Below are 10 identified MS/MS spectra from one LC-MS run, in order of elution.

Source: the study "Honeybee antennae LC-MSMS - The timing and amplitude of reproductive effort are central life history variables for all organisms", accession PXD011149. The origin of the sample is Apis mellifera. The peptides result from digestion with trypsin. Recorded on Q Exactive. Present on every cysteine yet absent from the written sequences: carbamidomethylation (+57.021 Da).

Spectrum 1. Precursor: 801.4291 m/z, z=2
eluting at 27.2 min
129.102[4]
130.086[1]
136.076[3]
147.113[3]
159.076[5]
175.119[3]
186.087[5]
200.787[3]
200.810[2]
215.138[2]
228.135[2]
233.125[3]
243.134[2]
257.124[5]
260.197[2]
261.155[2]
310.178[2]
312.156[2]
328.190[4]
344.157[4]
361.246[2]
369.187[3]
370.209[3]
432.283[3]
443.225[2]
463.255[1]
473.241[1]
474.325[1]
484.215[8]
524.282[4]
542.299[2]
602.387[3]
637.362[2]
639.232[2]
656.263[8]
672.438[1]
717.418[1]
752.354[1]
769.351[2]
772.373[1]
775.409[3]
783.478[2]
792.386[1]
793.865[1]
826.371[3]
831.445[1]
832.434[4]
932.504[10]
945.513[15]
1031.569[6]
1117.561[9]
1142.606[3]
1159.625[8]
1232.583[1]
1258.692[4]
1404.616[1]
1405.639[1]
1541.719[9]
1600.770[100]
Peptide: SAGQVQVTNDGATILK - 99%
Protein: T-complex protein 1 subunit beta (409809, A0A7M7R5N3) | Species: Apis mellifera | Measured neutral mass: 1600.844 Da
Peak identities: y1 (147.113) | y2 (260.197) | y4 (474.325) | y6 (602.387) | y7 (717.418) | y8 (831.445) | y9 (932.504) | y10 (1031.569) | y11 (1159.625) | y12 (1258.692) | b2 (159.076) | b4 (344.157) | b5 (443.225) | y1-H2O (129.102) | y1-NH3 (130.086) | y11-NH3 (1142.606)

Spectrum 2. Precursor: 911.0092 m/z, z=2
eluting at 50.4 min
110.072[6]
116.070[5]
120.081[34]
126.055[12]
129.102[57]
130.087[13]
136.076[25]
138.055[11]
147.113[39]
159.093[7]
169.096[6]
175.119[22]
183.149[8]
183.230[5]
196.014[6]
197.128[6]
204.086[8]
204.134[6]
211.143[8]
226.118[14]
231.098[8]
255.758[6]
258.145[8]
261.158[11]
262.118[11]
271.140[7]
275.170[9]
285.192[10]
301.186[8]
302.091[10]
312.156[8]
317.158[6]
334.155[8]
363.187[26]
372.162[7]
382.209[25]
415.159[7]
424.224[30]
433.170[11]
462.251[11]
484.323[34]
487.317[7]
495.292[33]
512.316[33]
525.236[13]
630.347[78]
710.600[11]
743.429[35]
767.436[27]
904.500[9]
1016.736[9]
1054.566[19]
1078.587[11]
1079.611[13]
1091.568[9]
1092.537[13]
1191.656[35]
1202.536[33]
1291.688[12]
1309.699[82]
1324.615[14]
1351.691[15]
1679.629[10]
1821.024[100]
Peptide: KGVNLPGTPVDLPAVSEK - 90%
Protein: Pyruvate kinase (LOC552007, A0A7M7LRZ9) | Species: Apis mellifera | Measured neutral mass: 1820.004 Da
Peak identities: y1 (147.113) | y3 (363.187) | y4 (462.251) | y6 (630.347) | y7 (743.429) | y10 (1054.566) | y13 (1309.699) | b3 (285.192) | b5 (512.316) | b8 (767.436) | b11 (1078.587) | b12 (1191.656) | y1-H2O (129.102) | y1-NH3 (130.087) | y2-H2O (258.145) | y13-H2O (1291.688) | b2-NH3 (169.096) | b4-NH3 (382.209) | b5-NH3 (495.292) | a5 (484.323) | internal-LP-CO (183.149) | internal-PV (197.128) | internal-LP (211.143) | internal-GVN (271.140) | internal-PVD (312.156)

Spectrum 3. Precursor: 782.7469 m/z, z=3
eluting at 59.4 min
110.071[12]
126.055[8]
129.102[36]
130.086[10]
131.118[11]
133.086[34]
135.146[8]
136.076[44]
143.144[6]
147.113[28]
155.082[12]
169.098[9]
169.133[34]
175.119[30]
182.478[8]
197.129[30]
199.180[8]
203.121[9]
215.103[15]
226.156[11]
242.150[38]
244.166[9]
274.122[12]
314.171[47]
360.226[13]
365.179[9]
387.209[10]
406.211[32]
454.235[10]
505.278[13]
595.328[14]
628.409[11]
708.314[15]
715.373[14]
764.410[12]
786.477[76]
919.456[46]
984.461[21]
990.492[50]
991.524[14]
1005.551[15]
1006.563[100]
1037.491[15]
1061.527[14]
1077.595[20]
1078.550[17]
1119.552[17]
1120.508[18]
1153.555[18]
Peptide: ILTHCNTGSLATAGYGTALGVIR - 90%
Protein: Methylthioribose-1-phosphate isomerase (409023, A0A7M7R300) | Species: Apis mellifera | Measured neutral mass: 2345.219 Da
Peak identities: y1 (175.119) | y6 (628.409) | y8 (786.477) | y10 (1006.563) | y11 (1077.595) | b9 (984.461) | a2 (199.180) | internal-ALG (242.150) | H immonium (110.071) | Y immonium (136.076)
Looks chimeric with: VDVMEAGLEDVCVK, charge 2, m/z 782.37; its peaks: y1 (147.113) | b2 (215.103) | b3 (314.171) | y3 (406.211) | y4 (505.278) | y9 (990.492)

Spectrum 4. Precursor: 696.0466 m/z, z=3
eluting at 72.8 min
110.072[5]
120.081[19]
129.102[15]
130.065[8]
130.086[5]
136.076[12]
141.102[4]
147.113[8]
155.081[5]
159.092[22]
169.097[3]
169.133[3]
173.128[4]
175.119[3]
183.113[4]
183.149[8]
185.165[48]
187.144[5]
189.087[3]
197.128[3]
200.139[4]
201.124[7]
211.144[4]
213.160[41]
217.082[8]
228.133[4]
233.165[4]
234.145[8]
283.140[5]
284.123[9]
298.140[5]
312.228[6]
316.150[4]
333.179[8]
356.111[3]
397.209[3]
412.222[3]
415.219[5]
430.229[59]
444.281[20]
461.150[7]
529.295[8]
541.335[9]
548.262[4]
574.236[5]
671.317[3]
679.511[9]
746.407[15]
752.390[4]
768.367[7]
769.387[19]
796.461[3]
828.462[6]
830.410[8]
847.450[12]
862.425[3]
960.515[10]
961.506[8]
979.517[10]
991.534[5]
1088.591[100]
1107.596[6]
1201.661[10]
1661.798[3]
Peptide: VLVISEEDLPYMRPPLSK - 99%
Protein: Apoptosis-inducing factor 1, mitochondrial (LOC412212, A0A7M7GQU6) | Species: Apis mellifera | Measured neutral mass: 2085.118 Da
Peak identities: y1 (147.113) | y2 (234.145) | y4 (444.281) | y5 (541.335) | y7 (828.462) | y8 (991.534) | y9 (1088.591) | y10 (1201.661) | y14 (1661.798) | b2 (213.160) | b3 (312.228) | y1-H2O (129.102) | y1-NH3 (130.086) | b17-H2O^2 (961.506) | a2 (185.165) | internal-IS-CO (173.128) | internal-IS-H2O (183.113) | internal-LP-CO (183.149) | internal-SE-CO (189.087) | internal-IS (201.124) | internal-LP (211.144) | internal-SE (217.082) | internal-SEED (461.150) | internal-PYMR (548.262) | Y immonium (136.076)
Looks chimeric with: VIDSLQLVDKRPEIATPANWVPGEK, charge 4, m/z 694.63; its peaks: y3 (333.179) | b4 (415.219) | y4 (430.229) | y5 (529.295)

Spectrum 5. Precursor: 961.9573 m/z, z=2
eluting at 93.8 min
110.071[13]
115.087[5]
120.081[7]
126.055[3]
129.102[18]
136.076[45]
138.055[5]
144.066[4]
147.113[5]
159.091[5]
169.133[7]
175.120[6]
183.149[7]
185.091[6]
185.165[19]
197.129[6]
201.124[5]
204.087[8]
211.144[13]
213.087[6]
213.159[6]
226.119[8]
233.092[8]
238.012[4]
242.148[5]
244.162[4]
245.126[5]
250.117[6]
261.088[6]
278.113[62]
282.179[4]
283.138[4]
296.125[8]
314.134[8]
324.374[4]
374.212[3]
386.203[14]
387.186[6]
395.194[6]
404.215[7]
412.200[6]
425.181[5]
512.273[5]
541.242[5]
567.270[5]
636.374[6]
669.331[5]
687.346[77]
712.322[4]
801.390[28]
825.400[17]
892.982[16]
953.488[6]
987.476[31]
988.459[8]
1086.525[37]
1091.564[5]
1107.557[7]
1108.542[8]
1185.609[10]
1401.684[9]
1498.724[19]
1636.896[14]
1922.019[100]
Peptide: YNFPDTVVWNPWQEK - 99%
Protein: glucose-6-phosphate 1-epimerase (727456, A0A7M7GFB9) | Species: Apis mellifera | Measured neutral mass: 1921.900 Da
Peak identities: y1 (147.113) | y3 (404.215) | y5 (687.346) | y6 (801.390) | y7 (987.476) | y8 (1086.525) | y9 (1185.609) | y11 (1401.684) | y12 (1498.724) | b2 (278.113) | b3 (425.181) | y1-H2O (129.102) | y3-H2O (386.203) | y3-NH3 (387.186) | y5-H2O (669.331) | b2-NH3 (261.088) | a2 (250.117) | internal-PD-CO (185.091) | internal-TV (201.124) | internal-PD (213.087) | internal-FP (245.126) | internal-PDT-H2O (296.125) | internal-PDT (314.134) | internal-PWQ (412.200) | internal-PDTVV (512.273) | internal-PWQE (541.242) | F immonium (120.081) | Y immonium (136.076) | W immonium (159.091)

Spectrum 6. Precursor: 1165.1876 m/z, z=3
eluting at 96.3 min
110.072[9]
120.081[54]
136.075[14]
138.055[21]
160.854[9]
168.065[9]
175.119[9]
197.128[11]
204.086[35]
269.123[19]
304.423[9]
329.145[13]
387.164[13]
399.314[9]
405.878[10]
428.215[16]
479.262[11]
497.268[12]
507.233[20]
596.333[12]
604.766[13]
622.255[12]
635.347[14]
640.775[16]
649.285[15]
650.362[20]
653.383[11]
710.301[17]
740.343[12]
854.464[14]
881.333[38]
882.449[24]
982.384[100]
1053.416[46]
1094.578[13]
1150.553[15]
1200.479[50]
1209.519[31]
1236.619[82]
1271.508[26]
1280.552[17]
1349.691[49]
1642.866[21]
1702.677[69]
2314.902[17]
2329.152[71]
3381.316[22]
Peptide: QTFPGHESDINAVTFFPNGYAFATGSDDATCR - 90%
Protein: Guanine nucleotide-binding protein G(I)/G(S)/G(T) subunit beta-1 (410497, A0A7M7GQI4) | Species: Apis mellifera | Measured neutral mass: 3492.541 Da
Peak identities: y1 (175.119) | y4 (507.233) | y5 (622.255) | y8 (881.333) | y9 (982.384) | y10 (1053.416) | y11 (1200.479) | y12 (1271.508) | y16 (1702.677) | b12^2 (649.285) | b11-NH3 (1209.519) | b11-H2O^2 (604.766) | b12-NH3 (1280.552) | b12-NH3^2 (640.775) | b14-H2O^2 (740.343) | internal-PNG (269.123) | H immonium (110.072) | F immonium (120.081) | Y immonium (136.075)

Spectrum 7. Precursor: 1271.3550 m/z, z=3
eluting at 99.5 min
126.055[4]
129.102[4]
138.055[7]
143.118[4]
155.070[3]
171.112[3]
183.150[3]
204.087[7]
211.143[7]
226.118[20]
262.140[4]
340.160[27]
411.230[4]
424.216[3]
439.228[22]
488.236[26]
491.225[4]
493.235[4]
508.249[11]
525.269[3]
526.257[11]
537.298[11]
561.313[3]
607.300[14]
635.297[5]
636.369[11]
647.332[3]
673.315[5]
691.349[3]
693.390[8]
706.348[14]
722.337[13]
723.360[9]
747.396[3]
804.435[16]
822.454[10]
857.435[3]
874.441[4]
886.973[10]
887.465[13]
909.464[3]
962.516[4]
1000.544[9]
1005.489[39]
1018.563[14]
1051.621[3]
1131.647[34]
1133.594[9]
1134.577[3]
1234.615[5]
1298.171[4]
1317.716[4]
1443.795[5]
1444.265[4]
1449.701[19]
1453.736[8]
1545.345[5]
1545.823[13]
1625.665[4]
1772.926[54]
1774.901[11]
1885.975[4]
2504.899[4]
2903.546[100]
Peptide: GLNPQNVSVPVIGGHSGVTIIPLISQTKPSVSFPEDK - 90%
Protein: Malate dehydrogenase (408950, A0A7M7R6T1) | Species: Apis mellifera | Measured neutral mass: 3811.043 Da
Peak identities: y2 (262.140) | y4 (488.236) | y5 (635.297) | y6 (722.337) | y9 (1005.489) | y10 (1133.594) | y11 (1234.615) | y13 (1449.701) | y16 (1772.926) | y16^2 (886.973) | y28 (2903.546) | y30^2 (1545.345) | b2 (171.112) | b9 (909.464) | y1-H2O (129.102) | b5-NH3 (493.235) | b7-NH3 (706.348) | b29-H2O^2 (1443.795) | a2 (143.118) | internal-IP-CO (183.150) | internal-IP (211.143) | internal-PQ (226.118) | internal-NPQ (340.160) | internal-PQNV (439.228) | internal-PQNVS (526.257) | internal-PVIGGH (561.313)

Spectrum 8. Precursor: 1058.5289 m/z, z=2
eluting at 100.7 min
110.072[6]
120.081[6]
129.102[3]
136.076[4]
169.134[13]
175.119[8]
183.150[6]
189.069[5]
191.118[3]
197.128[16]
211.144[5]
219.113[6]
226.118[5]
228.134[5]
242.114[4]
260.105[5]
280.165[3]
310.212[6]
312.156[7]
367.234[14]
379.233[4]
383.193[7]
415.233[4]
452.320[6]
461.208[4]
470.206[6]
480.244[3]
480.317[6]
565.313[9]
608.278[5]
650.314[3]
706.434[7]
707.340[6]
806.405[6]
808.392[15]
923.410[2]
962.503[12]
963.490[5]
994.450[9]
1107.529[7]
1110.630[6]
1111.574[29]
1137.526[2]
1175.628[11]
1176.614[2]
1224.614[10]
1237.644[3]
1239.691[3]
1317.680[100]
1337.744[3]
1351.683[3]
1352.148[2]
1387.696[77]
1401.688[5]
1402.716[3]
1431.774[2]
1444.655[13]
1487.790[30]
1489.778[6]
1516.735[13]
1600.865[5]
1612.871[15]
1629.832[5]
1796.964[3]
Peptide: GMALNLEPDNVGVVVFGNDR - 99%
Protein: ATP synthase subunit alpha (409114, A0A7M7R5I4) | Species: Apis mellifera | Measured neutral mass: 2115.043 Da
Peak identities: y1 (175.119) | y4 (461.208) | y5 (608.278) | y6 (707.340) | y7 (806.405) | y9 (962.503) | y11 (1175.628) | y13 (1387.696) | y14 (1516.735) | y15 (1629.832) | b2 (189.069) | b3 (260.105) | b5-NH3 (470.206) | b8-H2O (808.392) | b11-NH3 (1137.526) | F immonium (120.081)
Looks chimeric with: FAVPVIGLPILADQDYQVR, charge 2, m/z 1057.59; its peaks: b2 (219.113) | b4 (415.233) | y8 (994.450) | y11 (1317.680) | y13 (1487.790) | y14 (1600.865)

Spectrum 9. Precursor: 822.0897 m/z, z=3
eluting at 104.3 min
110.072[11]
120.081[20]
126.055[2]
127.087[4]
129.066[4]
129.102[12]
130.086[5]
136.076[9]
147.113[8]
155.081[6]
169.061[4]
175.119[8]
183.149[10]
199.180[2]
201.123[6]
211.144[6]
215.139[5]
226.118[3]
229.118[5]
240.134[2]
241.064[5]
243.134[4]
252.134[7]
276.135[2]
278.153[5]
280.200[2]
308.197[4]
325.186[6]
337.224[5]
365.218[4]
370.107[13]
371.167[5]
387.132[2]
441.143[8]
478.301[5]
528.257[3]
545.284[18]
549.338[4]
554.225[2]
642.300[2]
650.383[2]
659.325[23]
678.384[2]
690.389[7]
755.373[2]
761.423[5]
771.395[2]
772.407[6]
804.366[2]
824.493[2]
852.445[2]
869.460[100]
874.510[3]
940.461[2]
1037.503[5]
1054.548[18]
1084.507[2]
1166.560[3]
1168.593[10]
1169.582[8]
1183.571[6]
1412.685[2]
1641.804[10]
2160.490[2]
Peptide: GPPILAEDFLDIEGQPINPWSR - 99%
Protein: Vacuolar proton pump subunit B (551721, A0A7M7RAS0) | Species: Apis mellifera | Measured neutral mass: 2463.247 Da
Peak identities: y1 (175.119) | y4 (545.284) | y5 (659.325) | y6 (772.407) | y7 (869.460) | y9 (1054.548) | y10 (1183.571) | b2 (155.081) | b3 (252.134) | b4 (365.218) | b5 (478.301) | b6 (549.338) | b7 (678.384) | b9 (940.461) | b11 (1168.593) | y4-NH3 (528.257) | y5-NH3 (642.300) | y6-NH3 (755.373) | y7-NH3 (852.445) | y9-NH3 (1037.503) | y10-NH3 (1166.560) | a2 (127.087) | a4 (337.224) | a7 (650.383) | internal-PI-CO (183.149) | internal-LD-CO (201.123) | internal-PI (211.144) | internal-IE-CO (215.139) | internal-QP (226.118) | internal-LD (229.118) | internal-IE (243.134) | internal-PPI (308.197) | internal-PIN (325.186) | F immonium (120.081)

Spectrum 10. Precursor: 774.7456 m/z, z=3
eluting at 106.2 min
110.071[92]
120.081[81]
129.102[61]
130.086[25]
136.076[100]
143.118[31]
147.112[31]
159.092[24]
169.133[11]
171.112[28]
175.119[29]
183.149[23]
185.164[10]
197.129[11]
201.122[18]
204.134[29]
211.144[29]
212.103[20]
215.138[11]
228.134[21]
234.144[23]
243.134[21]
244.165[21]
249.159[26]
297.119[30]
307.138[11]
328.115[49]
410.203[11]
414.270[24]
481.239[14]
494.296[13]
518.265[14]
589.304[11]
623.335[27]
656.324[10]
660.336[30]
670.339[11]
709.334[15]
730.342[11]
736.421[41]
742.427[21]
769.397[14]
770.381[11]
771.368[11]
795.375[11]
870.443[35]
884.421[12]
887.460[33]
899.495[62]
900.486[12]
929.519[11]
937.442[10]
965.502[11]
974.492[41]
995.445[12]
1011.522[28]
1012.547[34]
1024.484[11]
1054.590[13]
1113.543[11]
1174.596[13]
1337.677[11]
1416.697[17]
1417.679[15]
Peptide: AVVGEEALTPDDLLYLEFLSK - 99%
Protein: Vacuolar proton pump subunit B (551721, A0A7M7RAS0) | Species: Apis mellifera | Measured neutral mass: 2321.215 Da
Peak identities: y1 (147.112) | y2 (234.144) | y4 (494.296) | y5 (623.335) | y6 (736.421) | b2 (171.112) | b7 (656.324) | b8 (769.397) | y1-H2O (129.102) | y1-NH3 (130.086) | a2 (143.118) | internal-PDD (328.115) | F immonium (120.081) | Y immonium (136.076)